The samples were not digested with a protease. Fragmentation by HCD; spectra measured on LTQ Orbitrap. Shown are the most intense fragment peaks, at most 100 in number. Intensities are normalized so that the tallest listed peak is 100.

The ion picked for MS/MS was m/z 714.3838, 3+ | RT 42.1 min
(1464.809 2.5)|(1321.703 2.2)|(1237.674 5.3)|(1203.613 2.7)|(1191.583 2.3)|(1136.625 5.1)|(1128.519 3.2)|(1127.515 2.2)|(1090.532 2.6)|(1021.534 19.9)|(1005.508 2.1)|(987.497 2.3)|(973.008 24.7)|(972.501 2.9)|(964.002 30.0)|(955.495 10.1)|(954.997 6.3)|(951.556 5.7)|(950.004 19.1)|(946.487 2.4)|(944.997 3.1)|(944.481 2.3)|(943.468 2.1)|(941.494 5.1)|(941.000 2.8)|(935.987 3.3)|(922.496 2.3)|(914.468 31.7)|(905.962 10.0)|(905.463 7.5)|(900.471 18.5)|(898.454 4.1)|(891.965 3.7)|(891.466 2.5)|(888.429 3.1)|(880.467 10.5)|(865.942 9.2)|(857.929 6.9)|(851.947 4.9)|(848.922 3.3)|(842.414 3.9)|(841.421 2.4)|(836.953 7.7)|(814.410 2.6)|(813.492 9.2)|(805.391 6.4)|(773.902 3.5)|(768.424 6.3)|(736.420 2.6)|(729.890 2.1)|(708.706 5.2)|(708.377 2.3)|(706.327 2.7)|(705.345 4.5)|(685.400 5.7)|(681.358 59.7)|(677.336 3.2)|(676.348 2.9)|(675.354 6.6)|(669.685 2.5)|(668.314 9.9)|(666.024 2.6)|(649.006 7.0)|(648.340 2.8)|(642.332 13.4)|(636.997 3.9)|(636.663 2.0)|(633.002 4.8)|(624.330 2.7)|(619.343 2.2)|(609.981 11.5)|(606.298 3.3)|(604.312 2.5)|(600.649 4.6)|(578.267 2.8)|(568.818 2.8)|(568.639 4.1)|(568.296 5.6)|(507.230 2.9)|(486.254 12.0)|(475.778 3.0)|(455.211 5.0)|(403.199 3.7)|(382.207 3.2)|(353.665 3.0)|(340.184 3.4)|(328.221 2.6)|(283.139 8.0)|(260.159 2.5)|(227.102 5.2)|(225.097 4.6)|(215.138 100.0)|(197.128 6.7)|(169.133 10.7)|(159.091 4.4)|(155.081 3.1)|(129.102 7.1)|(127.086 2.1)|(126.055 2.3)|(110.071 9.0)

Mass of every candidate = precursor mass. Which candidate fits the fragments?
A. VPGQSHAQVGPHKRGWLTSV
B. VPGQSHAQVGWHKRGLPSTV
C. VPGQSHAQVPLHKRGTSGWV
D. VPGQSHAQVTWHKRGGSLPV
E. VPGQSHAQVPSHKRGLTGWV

The peptide is VPGQSHAQVTWHKRGGSLPV (D).

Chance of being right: 0.99
Ions assigned: 110.071 imm. H; 127.086 int(PG-CO); 155.081 int(PG); 159.091 imm. W; 169.133 a2; 197.128 b2; 215.138 y2; 225.097 int(SH); 283.139 int(PGQ); 328.221 y3; 382.207 b4; 403.199 b8++; 475.778 y9++; 507.230 int(PGQSH); 568.818 y10++; 578.267 int(PGQSHA); 606.298 b6; 619.343 y11++; 649.006 y18+++; 677.336 b7; 681.358 y19+++; 685.400 y7; 708.377 precursor-H2O+++; 708.706 precursor-NH3+++; 768.424 y14++; 805.391 b8; 813.492 y8; 836.953 y15++; 880.467 y16++; 898.454 b17-H2O++; 935.987 y17-NH3++; 954.997 b18-H2O++; 955.495 b18-NH3++; 964.002 b18++; 973.008 y18++; 987.497 b10-H2O; 1005.508 b10; 1021.534 y19++; 1136.625 y10; 1191.583 b11; 1237.674 y11; 1464.809 y13